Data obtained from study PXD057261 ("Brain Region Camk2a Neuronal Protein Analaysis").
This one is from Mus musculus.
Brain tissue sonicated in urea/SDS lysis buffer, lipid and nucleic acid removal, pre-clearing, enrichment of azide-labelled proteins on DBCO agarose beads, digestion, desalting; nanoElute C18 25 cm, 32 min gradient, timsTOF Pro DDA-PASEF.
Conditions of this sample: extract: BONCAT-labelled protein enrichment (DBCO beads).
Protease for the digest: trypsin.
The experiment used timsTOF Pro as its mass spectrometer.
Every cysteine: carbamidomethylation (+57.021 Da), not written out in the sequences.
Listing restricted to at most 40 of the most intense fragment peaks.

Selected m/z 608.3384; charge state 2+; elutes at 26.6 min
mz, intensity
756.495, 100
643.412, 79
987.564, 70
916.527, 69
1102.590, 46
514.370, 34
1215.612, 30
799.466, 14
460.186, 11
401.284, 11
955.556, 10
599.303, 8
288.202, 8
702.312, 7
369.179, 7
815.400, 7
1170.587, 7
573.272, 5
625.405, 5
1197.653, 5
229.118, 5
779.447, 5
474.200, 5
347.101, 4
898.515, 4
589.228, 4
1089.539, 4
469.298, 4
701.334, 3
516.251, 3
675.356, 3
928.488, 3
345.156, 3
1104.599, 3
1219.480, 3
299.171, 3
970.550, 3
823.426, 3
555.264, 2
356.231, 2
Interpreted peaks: 229.118 [b2+], 288.202 [y2+], 345.156 [ACL internal], 347.101 [DAC internal], 401.284 [y3+], 460.186 [b4+], 469.298 [LELL internal], 474.200 [ACLE internal], 514.370 [y4+], 516.251 [CLEL internal], 555.264 [b5-H2O+], 573.272 [b5+], 625.405 [y5-H2O+], 643.412 [y5+], 702.312 [b6+], 756.495 [y6+], 815.400 [b7+], 898.515 [y7-H2O+], 916.527 [y7+], 928.488 [b8+], 987.564 [y8+], 1102.590 [y9+]
Match: LDACLELLIR
Estimated confidence: near certain, 99%
Modifications: only the fixed ones
Formula: C53H94N14O16S
Calculated mass: 1214.6693 Da
Share of listed intensity explained: 81%
Precursor neutral mass: 1214.662 Da